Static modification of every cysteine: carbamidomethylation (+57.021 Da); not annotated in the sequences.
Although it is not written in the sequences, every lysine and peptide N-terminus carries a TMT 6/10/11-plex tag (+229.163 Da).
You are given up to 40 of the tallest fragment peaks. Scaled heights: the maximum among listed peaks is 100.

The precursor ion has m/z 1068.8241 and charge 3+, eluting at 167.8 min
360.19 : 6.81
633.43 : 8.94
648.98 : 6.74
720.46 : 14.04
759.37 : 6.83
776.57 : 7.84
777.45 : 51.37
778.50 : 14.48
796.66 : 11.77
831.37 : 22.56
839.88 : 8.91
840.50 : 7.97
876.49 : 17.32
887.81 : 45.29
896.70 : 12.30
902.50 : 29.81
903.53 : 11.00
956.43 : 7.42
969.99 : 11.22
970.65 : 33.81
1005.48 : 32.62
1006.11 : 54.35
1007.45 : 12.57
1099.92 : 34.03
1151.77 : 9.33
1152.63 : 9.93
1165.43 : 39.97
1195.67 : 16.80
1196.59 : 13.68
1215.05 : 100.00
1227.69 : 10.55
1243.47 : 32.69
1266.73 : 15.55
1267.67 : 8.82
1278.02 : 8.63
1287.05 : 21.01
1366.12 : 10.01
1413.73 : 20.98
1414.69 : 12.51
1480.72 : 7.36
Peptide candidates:
#1 FSHDADPEVSYNSIFAMGMVGSGTN(+0.98)NAR [75%]
#2 FSHDADPEVSYNSIFAMGMVGSGTNN(+0.98)AR [15%]
Localization is not certain.
Protein's organism: Homo sapiens | Observed mass: 3203.450 Da
Peak identities (first sequence): 360.19 [y3], 633.43 [y6], 648.98 [b10-18^2+], 720.46 [y7], 759.37 [y8-18], 777.45 [y8], 778.50 [y8 iso1], 796.66 [b12^2+], 839.88 [b13^2+], 876.49 [y9], 887.81 [b14-18^2+], 896.70 [b14^2+], 902.50 [b6], 903.53 [b6 iso1], 969.99 [b15^2+], 1005.48 [b16^2+], 1007.45 [y10], 1099.92 [b18^2+], 1165.43 [b19^2+], 1195.67 [y12], 1196.59 [y12 iso1], 1215.05 [b20^2+], 1227.69 [b9], 1243.47 [b21^2+], 1266.73 [y13], 1267.67 [y13 iso1], 1278.02 [b22-18^2+ or b22-17^2+], 1287.05 [b22^2+], 1413.73 [y14]

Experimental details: The sample was obtained from Homo sapiens. Digest: trypsin. The spectra come from Orbitrap Fusion Lumos, and fragmentation was by CID. Expect fragment mass errors of up to 0.5 m/z.